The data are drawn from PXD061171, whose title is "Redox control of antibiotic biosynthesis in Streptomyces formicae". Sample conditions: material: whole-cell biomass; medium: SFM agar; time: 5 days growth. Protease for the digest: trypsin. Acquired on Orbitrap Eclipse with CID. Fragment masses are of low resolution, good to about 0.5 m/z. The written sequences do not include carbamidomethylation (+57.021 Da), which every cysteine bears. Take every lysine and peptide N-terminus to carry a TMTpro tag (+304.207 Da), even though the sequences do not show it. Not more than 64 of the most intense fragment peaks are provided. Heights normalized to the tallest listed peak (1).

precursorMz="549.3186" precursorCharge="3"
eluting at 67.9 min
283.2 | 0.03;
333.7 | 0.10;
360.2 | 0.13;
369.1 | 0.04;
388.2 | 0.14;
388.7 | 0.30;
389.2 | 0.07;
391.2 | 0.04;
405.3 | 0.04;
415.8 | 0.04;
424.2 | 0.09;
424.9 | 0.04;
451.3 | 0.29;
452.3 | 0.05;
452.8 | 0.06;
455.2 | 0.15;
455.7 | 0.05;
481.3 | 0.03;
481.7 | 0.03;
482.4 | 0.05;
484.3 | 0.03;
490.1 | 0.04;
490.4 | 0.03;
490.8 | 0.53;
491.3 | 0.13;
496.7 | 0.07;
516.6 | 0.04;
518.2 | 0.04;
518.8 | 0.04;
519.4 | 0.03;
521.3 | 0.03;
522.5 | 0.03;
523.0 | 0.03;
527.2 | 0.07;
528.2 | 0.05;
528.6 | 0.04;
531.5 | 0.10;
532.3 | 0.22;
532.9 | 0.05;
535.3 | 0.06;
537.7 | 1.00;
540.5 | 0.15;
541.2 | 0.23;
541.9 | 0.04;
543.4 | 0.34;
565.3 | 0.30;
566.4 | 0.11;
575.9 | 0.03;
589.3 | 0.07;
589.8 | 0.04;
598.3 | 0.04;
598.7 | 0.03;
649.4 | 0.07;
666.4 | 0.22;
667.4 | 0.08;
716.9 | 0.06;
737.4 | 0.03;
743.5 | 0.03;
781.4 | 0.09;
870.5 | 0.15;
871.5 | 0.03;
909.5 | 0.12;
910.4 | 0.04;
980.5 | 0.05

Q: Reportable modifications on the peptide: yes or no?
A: Modifications to report: none.

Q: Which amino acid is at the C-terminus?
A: K, that is, lysine.

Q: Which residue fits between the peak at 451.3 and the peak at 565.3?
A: The gap comes to 114.0. The residue that fits is asparagine (N), residue mass 114.0.

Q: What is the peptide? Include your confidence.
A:
  FTLDQATNK - 99%

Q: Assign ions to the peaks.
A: y(3)++ or b(3)++ (333.7); y(4)-H2O++ (360.2); b(4)++ (391.2); a(1) (424.2); y(1) (451.3); b(5)++ (455.2); y(6)++ or b(6)++ (490.8); b(7)-H2O++ (532.3); b(2)-H2O (535.3); b(7)++ (541.2); p-H2O+++ (543.4); y(2) (565.3); y(2) 13C (566.4); y(3) or b(3) (666.4); y(4) (737.4); b(4) (781.4); b(5) (909.5); b(5) 13C (910.4)

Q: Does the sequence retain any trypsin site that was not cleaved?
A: Missed cleavages: none.

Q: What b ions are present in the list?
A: b4, b5 and b7.

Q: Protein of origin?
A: Cytochrome (KY5_7053c, A0A291QK38), residues 386 to 394.